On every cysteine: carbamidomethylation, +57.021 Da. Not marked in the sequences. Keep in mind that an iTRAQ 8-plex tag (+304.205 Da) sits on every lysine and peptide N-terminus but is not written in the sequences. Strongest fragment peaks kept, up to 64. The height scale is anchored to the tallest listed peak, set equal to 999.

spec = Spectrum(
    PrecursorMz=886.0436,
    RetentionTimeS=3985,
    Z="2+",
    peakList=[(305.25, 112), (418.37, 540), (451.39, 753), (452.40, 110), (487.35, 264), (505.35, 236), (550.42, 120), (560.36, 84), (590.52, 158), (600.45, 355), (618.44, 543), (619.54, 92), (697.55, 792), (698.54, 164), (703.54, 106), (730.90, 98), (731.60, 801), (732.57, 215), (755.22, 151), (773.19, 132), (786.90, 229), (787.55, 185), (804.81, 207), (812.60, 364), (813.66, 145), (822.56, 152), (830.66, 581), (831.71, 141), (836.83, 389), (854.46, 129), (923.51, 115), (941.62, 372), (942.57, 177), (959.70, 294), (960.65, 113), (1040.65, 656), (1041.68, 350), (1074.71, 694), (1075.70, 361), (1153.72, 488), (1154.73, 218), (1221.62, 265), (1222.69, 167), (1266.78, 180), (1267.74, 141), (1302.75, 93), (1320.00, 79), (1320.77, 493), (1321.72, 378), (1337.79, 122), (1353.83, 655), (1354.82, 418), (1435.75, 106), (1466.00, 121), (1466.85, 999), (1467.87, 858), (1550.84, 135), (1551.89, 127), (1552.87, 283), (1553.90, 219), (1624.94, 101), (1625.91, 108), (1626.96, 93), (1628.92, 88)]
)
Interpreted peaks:
  451.39 y1 +K
  550.42 y2 +V
  697.55 y3 +F
  812.60 y4 +D
  941.62 y5 +E
  1040.65 y6 +V
  1153.72 y7 +I
  1266.78 y8 +L
  1353.83 y9 +S
  418.37 b1 +L
  505.35 b2 +S
  618.44 b3 +L
  731.60 b4 +I
  830.66 b5 +V
  959.70 b6 +E
  1074.71 b7 +D
  1221.62 b8 +F
  1320.77 b9 +V
  923.51 y5-H2O
  487.35 b2-H2O
  600.45 b3-H2O
  1302.75 b9-H2O
  590.52 a3
  703.54 a4
  452.40 y1 iso1
  619.54 b3 iso1
  698.54 y3 iso1
  732.57 b4 iso1
  813.66 y4 iso1
  831.71 b5 iso1
  942.57 y5 iso1
  960.65 b6 iso1
  1041.68 y6 iso1
  1075.70 b7 iso1
  1154.73 y7 iso1
  1222.69 b8 iso1
  1267.74 y8 iso1
  1321.72 b9 iso1
  1354.82 y9 iso1
Candidates:
  LSLIVEDFVK (high, 99%)
Mods: only the fixed ones | Theoretical neutral mass: 1770.0752 Da | Matched intensity: 71% | Bond coverage: 9 of 9 | From protein: Glutamine amidotransferase-like class 1 domain-containing protein 1 (Gatd1, M0R4Z8) | Protein positions: 229-238 | Neutral mass: 1770.073 Da

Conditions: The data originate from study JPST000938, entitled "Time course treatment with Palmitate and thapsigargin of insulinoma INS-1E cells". The specimen is from Rattus rattus. Experimental condition: material: INS-1E insulinoma cells; strain: INS-1E. Digestion: trypsin. Instrument = LTQ Orbitrap Velos; fragmentation = CID. Fragment tolerance: 0.5 m/z.